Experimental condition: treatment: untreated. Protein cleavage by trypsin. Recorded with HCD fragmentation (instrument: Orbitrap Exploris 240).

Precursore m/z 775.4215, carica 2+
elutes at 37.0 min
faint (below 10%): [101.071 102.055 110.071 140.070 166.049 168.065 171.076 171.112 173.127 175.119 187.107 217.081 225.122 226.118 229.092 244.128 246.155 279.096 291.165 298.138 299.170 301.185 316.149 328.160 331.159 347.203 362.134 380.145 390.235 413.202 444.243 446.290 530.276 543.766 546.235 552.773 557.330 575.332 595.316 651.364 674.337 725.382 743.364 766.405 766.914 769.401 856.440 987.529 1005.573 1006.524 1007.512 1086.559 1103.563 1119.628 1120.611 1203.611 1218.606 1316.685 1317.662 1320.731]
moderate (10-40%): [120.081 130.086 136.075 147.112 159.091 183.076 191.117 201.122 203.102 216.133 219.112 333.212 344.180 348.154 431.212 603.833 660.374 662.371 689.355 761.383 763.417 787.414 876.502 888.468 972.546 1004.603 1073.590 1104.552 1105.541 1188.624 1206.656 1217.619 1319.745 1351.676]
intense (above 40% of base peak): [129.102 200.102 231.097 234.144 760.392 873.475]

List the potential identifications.
TEISDKITSELVSK (prob. 99%)

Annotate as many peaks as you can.
102.055 [immonium E] | 129.102 [y1-H2O] | 130.086 [y1-NH3] | 147.112 [y1] | 173.127 [internal-IS-CO] | 187.107 [internal-VS] | 201.122 [internal-IS] | 203.102 [a2] | 216.133 [y2-H2O] | 217.081 [internal-SE] | 231.097 [b2] | 234.144 [y2] | 244.128 [internal-DK] | 298.138 [internal-ISD-H2O] | 316.149 [internal-ISD] | 331.159 [internal-SDK] | 333.212 [y3] | 344.180 [b3] | 413.202 [b4-H2O] | 431.212 [b4] | 444.243 [internal-ISDK] | 446.290 [y4] | 543.766 [b10-H2O 2+] | 546.235 [b5] | 552.773 [b10 2+] | 557.330 [y5-H2O] | 575.332 [y5] | 595.316 [y11-NH3 2+] | 603.833 [y11 2+] | 651.364 [y12-H2O 2+] | 660.374 [y12 2+] | 662.371 [y6] | 674.337 [b6] | 763.417 [y7] | 766.405 [parent-H2O 2+] | 766.914 [parent-NH3 2+] | 769.401 [b7-H2O] | 787.414 [b7] | 876.502 [y8] | 888.468 [b8] | 1004.603 [y9] | 1104.552 [b10] | 1119.628 [y10] | 1188.624 [y11-H2O] | 1206.656 [y11] | 1217.619 [b11] | 1316.685 [b12] | 1319.745 [y12]

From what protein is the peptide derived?
Cytoskeleton-associated protein 5 (CKAP5, Q14008), residues 855 to 868.

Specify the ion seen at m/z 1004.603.
The peak at m/z 1004.603 is the ion y9, which here means the last 9 residues (KITSELVSK), charge 1+.